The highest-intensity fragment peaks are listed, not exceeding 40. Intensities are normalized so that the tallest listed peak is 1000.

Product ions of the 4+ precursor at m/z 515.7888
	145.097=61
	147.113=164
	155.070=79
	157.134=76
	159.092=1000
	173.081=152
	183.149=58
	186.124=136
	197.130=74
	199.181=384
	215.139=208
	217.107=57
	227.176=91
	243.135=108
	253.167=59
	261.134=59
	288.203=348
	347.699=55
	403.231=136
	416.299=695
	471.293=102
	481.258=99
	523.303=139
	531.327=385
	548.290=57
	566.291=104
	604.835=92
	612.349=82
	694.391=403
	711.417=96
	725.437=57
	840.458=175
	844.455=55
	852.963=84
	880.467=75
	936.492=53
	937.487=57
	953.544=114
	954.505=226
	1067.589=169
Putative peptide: ILENVRILDNWYDLRK (0.99)
Chemical formula: C94H150N26O26
Backbone bonds with an ion: 8 of 15
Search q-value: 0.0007
From protein: Lipoprotein LPP20-like domain-containing protein (NITMOv2_3175, A0A0K2GFE9)
Labelled peaks:
* 159.092 = Imm-W
* 416.299 = y3
* 694.391 = y5
* 531.327 = y4
* 199.181 = a2
* 215.139 = LE-CO internal
* 147.113 = y1
* 243.135 = LE internal
* 227.176 = b2
* 852.963 = y13++
* 880.467 = y6
* 725.437 = b6
* 347.699 = y5++
* 844.455 = y13-NH3++

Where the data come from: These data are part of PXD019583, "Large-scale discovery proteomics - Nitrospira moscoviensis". The sample was obtained from Nitrospira moscoviensis. The protease here was trypsin. The data come from Q Exactive.